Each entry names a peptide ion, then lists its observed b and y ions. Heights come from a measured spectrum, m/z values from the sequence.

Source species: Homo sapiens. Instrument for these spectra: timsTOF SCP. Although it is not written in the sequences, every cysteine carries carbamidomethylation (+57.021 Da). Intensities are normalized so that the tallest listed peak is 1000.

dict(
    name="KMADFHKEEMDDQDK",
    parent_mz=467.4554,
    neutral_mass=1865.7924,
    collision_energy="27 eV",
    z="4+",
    mz_values=[494.239, 505.225, 558.761, 569.240, 620.252, 730.334, 739.308, 751.293],
    intensity_values=[351, 409, 1000, 462, 307, 267, 142, 409],
    assignment=["b8^2", "y4", "b9^2", "y9^2", "y5", "b6", "b12^2", "y6"]
)

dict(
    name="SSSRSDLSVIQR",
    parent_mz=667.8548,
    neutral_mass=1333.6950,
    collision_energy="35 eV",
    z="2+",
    mz_values=[416.262, 515.330, 602.362, 620.263, 715.446, 820.380, 830.473, 917.505, 919.448, 1160.591],
    intensity_values=[758, 657, 424, 919, 828, 1000, 374, 586, 919, 687],
    assignment=["y3", "y4", "y5", "b6", "y6", "b8", "y7", "y8", "b9", "b11"]
)

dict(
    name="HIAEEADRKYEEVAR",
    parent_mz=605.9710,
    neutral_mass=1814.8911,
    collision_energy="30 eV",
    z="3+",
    mz_values=[251.150, 447.738, 461.723, 525.788, 580.273, 607.302, 683.341, 747.863, 783.381, 821.397, 839.923],
    intensity_values=[783, 273, 727, 745, 248, 1000, 646, 565, 621, 503, 944],
    assignment=["b2", "y7^2", "b8^2", "y8^2", "b5", "b10^2", "y11^2", "y12^2", "y13^2", "b14^2", "y14^2"]
)

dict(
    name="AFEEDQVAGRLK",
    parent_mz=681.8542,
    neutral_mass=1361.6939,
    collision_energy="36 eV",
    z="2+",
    mz_values=[348.155, 416.298, 473.319, 477.198, 544.357, 592.225, 643.425, 720.284, 771.484, 819.352, 886.510, 890.389, 1015.553, 1144.596],
    intensity_values=[832, 396, 1000, 396, 778, 503, 543, 429, 423, 503, 242, 577, 497, 335],
    assignment=["b3", "y3", "y4", "b4", "y5", "b5", "y6", "b6", "y7", "b7", "y8", "b8", "y9", "y10"]
)

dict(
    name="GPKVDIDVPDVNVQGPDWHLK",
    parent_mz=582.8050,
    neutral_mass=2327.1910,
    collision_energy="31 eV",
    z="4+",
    mz_values=[260.197, 283.176, 363.195, 382.245, 397.256, 398.211, 490.751, 497.272, 518.769, 568.303, 583.335, 610.356, 625.325, 698.362, 725.383, 752.881, 795.415, 824.451, 852.436, 980.495],
    intensity_values=[556, 434, 668, 654, 507, 678, 756, 839, 556, 185, 332, 400, 546, 263, 1000, 439, 215, 200, 400, 678],
    assignment=["y2", "b3", "b7^2", "b4", "y3", "y6^2", "y8^2", "b5", "b10^2", "b11^2", "y4", "b6", "b12^2", "y5", "b7", "y13^2", "y6", "b8", "y7", "y8"]
)

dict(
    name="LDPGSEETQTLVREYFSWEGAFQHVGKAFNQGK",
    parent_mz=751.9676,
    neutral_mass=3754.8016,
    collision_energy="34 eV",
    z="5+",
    mz_values=[543.296, 593.304, 599.267, 664.341, 680.860, 713.862, 716.378, 744.889, 809.410, 849.458, 859.915, 902.450, 945.966, 957.416],
    intensity_values=[787, 780, 511, 525, 730, 64, 667, 780, 1000, 298, 362, 575, 603, 447],
    assignment=["y10^2", "y5", "b6", "y6", "y12^2", "b13^2", "y13^2", "y14^2", "y15^2", "y8", "b15^2", "y16^2", "y17^2", "b9"]
)